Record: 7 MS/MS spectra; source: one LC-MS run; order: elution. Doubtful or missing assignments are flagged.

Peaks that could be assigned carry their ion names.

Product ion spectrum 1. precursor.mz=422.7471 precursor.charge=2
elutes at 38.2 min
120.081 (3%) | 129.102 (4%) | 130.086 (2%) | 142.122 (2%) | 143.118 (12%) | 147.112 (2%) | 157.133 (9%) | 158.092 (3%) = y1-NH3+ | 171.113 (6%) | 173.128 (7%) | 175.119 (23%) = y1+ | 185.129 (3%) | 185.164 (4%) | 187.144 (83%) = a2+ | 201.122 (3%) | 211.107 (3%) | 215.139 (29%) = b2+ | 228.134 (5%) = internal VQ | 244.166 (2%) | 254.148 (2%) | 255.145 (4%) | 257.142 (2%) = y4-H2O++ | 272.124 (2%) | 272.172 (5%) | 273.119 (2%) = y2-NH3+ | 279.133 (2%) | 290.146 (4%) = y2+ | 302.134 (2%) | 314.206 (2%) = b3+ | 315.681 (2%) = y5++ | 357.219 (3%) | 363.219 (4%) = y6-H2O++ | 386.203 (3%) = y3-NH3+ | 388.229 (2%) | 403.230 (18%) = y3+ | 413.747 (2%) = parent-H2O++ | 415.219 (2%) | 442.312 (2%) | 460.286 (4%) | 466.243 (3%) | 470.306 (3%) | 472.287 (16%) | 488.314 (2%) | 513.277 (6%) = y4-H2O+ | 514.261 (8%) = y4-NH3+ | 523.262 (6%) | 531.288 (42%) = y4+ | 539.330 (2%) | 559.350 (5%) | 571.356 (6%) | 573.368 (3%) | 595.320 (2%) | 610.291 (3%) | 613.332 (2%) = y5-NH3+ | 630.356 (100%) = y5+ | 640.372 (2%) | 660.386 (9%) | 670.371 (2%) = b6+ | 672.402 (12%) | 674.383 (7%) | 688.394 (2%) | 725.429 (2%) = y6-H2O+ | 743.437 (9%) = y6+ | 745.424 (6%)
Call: TLVQLDR
P(correct): 0.99
Mass error: -2.1 ppm; Bond coverage: 6 of 6; Measured neutral mass: 843.480 Da; Order not shown by the fragments: none

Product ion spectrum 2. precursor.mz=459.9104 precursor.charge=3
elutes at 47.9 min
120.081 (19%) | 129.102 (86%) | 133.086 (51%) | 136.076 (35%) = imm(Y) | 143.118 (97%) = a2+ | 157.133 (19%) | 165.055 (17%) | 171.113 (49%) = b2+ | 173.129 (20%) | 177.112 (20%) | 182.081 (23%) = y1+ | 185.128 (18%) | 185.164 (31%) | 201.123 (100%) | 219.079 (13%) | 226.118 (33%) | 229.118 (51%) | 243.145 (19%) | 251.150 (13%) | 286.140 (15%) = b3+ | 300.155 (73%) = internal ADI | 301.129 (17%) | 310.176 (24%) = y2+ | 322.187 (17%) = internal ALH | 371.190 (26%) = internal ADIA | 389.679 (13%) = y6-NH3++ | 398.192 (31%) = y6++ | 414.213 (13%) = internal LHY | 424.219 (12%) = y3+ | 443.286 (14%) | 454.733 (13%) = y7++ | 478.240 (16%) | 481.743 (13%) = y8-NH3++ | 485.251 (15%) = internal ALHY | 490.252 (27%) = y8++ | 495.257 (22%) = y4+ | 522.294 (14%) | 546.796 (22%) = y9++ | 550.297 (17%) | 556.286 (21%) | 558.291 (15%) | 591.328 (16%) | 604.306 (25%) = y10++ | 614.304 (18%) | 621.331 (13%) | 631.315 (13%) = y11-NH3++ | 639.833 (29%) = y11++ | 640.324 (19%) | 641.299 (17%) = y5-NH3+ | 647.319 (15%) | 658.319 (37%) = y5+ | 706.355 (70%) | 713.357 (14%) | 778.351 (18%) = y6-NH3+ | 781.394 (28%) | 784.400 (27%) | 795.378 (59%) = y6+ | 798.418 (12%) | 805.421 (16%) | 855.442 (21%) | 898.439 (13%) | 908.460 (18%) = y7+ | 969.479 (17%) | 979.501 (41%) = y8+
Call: VADIALHYANKY
P(correct): 0.99
Mass error: +0.4 ppm; Bond coverage: 11 of 11; Measured neutral mass: 1376.709 Da; Order not shown by the fragments: none

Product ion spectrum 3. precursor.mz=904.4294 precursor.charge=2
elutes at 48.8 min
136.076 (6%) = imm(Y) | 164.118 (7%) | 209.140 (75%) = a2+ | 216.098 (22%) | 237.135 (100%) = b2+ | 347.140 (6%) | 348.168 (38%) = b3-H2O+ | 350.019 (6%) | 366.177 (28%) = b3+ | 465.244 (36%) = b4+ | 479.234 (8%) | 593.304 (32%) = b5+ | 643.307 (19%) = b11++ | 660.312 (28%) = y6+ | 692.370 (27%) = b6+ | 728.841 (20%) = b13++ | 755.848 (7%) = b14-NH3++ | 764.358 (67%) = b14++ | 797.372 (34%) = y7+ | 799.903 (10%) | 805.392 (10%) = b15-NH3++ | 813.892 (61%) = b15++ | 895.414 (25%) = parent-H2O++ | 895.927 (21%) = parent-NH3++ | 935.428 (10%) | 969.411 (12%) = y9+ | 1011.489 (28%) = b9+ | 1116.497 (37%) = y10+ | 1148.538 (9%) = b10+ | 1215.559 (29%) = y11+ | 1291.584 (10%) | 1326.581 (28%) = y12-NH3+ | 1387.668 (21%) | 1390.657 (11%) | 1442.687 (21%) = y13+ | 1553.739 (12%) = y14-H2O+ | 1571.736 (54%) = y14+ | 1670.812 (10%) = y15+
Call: HVEVQVFGDHHGNAVY
P(correct): 0.99
Mass error: +0.3 ppm; Bond coverage: 13 of 15; Protein match: Methylcrotonoyl-CoA carboxylase subunit alpha, mitochondrial (Mccc1, Q99MR8); Measured neutral mass: 1806.844 Da; Order not shown by the fragments: G8-D9, G12-N13

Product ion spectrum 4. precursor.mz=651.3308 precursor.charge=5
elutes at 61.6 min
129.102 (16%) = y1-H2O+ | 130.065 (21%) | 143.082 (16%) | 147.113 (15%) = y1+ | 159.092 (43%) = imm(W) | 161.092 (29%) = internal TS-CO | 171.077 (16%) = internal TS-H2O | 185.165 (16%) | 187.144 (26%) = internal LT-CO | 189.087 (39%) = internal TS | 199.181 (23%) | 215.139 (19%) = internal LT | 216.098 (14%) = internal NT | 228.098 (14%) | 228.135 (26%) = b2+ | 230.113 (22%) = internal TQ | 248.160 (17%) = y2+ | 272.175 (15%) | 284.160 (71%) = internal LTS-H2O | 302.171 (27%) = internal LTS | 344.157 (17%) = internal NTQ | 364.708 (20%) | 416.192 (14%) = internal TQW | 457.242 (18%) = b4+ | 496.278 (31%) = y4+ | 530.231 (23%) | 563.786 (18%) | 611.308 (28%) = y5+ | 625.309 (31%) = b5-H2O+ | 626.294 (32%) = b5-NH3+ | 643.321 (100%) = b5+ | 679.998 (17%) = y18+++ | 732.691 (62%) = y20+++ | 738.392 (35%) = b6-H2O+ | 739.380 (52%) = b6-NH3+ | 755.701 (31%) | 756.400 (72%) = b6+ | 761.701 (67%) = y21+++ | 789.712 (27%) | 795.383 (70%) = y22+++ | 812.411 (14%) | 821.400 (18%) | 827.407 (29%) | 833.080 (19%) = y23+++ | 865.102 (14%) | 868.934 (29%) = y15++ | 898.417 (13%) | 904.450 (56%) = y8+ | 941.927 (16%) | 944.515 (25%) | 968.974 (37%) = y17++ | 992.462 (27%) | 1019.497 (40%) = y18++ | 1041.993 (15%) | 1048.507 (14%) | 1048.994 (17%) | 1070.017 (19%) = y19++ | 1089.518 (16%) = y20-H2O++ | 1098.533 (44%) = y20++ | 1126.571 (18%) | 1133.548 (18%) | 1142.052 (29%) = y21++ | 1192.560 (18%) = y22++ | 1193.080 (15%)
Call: INTQWLLTSGTTEANAW(diox)KSTLVGHDTFTK
P(correct): 0.80
Measured neutral mass: 3251.618 Da

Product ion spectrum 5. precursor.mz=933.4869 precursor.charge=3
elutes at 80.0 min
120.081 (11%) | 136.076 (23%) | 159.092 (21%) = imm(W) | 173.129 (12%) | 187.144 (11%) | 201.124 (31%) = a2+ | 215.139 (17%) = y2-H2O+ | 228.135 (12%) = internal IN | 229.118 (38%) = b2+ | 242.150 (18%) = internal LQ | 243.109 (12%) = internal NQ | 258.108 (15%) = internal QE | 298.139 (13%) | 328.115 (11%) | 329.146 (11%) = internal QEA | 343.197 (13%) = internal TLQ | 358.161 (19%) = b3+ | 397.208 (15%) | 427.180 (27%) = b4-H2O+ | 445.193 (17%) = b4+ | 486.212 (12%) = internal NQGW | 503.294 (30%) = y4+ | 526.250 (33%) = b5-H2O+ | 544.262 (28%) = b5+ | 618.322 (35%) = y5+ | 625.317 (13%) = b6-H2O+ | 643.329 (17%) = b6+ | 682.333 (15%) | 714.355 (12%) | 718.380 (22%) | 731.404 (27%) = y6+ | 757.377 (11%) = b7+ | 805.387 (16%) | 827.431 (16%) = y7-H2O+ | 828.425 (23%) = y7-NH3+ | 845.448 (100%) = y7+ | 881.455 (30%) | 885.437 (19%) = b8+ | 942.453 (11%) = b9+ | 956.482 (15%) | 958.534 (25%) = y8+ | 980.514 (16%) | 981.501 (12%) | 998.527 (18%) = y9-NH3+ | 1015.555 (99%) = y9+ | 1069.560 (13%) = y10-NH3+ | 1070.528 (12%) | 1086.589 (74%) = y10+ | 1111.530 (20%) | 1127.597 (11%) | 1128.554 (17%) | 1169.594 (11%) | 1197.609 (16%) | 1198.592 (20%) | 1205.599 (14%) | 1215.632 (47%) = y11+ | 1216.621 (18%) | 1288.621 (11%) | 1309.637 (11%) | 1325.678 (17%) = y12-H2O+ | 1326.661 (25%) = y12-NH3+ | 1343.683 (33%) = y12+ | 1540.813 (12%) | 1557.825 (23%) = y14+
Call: VEESVVNQGWITLQEAGINLDRNTL
P(correct): 0.90
Mass error: +5.1 ppm; Bond coverage: 18 of 24; Protein match: Bifunctional ligase/repressor BirA (birA, P06709); Measured neutral mass: 2797.439 Da; Order not shown by the fragments: V1-E2, W10-I11, T12-L13, R22-L25

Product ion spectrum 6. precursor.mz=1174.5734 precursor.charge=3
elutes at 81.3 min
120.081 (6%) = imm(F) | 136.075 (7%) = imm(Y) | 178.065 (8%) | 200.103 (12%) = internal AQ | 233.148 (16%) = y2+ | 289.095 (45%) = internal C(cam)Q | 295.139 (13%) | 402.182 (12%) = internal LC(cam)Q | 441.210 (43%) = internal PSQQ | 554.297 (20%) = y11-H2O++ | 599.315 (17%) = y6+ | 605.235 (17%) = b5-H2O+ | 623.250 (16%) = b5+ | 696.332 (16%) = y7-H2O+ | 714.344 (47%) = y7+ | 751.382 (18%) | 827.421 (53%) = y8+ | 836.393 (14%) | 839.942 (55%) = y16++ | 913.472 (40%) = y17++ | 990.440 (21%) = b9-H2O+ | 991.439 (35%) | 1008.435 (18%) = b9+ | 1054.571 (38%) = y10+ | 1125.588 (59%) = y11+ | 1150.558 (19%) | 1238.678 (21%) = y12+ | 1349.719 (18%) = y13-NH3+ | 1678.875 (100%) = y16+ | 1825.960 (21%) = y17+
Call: EMAQYASNITSVLC(cam)QFPSQQIANILDSHAATL
P(correct): 0.90
Mass error: +0.5 ppm; Bond coverage: 11 of 31; Protein match: Acetyl-CoA carboxylase 1 (Acaca, Q5SWU9); Measured neutral mass: 3520.698 Da; Order not shown by the fragments: E1-Y5, A6-I9, T10-Q15, P17-Q20, N23-I24, S27-A30, T31-L32

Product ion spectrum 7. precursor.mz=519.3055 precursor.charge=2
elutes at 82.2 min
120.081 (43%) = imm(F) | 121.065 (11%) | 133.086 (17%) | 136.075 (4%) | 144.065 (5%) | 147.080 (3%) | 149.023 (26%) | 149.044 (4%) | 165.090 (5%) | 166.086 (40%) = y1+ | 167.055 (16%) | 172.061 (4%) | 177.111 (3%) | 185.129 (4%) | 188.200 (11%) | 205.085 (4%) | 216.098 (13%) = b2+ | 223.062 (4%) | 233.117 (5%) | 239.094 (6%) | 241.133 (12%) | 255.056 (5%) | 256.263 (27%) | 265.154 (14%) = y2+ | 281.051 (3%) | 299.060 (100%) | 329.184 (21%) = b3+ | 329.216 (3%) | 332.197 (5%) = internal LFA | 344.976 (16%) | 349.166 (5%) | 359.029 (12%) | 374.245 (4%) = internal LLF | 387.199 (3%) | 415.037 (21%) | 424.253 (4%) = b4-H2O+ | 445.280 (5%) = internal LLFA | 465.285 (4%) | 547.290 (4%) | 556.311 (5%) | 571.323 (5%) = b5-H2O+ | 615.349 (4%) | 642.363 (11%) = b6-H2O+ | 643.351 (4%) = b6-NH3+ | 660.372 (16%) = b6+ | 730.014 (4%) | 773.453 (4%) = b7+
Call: SQLLFALVF
P(correct): 0.50
Other contenders: SQILFALVF (confidence 0.50)
Measured neutral mass: 1036.596 Da

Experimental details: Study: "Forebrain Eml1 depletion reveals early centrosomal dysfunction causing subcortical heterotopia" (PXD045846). Sample: Mus musculus. Sample details: strain: Neuro2A; material: cells; genotype: BioID-EML1 wild type; treatment: biotin; dose: 0.05 mM; extract: streptavidin pull-down of biotinylated proteins. Proteins were cut into peptides with trypsin. Fragment spectra were generated by HCD and measured on Q Exactive.